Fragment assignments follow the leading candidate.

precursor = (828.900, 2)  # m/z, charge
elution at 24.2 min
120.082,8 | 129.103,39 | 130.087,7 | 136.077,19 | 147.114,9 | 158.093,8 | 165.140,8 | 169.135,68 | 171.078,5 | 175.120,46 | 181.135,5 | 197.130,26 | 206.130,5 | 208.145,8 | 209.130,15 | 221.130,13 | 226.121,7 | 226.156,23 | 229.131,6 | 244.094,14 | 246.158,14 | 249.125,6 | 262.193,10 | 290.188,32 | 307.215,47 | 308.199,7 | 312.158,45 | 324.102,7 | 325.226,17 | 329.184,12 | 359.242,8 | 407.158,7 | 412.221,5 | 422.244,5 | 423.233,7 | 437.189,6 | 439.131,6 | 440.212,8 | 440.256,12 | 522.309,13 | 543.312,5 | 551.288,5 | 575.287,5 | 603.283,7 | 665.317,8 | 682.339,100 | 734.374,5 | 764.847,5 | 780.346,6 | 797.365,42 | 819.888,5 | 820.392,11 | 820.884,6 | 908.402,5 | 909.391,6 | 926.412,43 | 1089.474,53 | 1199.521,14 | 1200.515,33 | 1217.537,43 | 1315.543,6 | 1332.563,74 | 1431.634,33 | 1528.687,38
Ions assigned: 175.120 y1, 246.158 y2, 359.242 y3, 522.309 y4, 682.339 y5, 797.365 y6, 926.412 y7, 1089.474 y8, 1217.537 y9, 1332.563 y10, 1431.634 y11, 1528.687 y12, 764.847 y12^2, 226.156 b2, 325.226 b3, 440.256 b4, 158.093 y1-17, 229.131 y2-17, 665.317 y5-17, 780.346 y6-17, 908.402 y7-18, 909.391 y7-17, 1199.521 y9-18, 1200.515 y9-17, 1315.543 y10-17, 208.145 b2-18, 209.130 b2-17, 307.215 b3-18, 308.199 b3-17, 422.244 b4-18, 551.288 b5-17, 819.888 precursor-18^2, 169.135 int PV-28, 197.130 int PV, 244.094 int DQ, 312.158 int PVD, 324.102 int C(cam)Y, 407.158 int DQY, 437.189 int C(cam)YL, 439.131 int DC(cam)Y, 603.283 int PVDQY, 136.077 Imm-Y
Candidates:
1. KPVDQYEDC(cam)YLAR [firm, 99%]
PTMs: carbamidomethylation on C9; Formula: C72H109N19O24S; Theoretical neutral mass: 1655.7614 Da; Measured neutral mass: 1655.785 Da; Order not fixed by the main ion series: none

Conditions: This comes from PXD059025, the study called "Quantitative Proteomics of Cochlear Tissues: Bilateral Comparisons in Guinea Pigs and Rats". Organisms in this study: Rattus norvegicus and Cavia porcellus. Sample conditions: run type: fraction series; material: cochlea (whole tissue); health: healthy; extract: SDS-PAGE in-gel trypsin digest; fraction: gel slice 4. The digest was prepared with trypsin. Spectra were acquired by HCD fragmentation; the instrument was Q Exactive.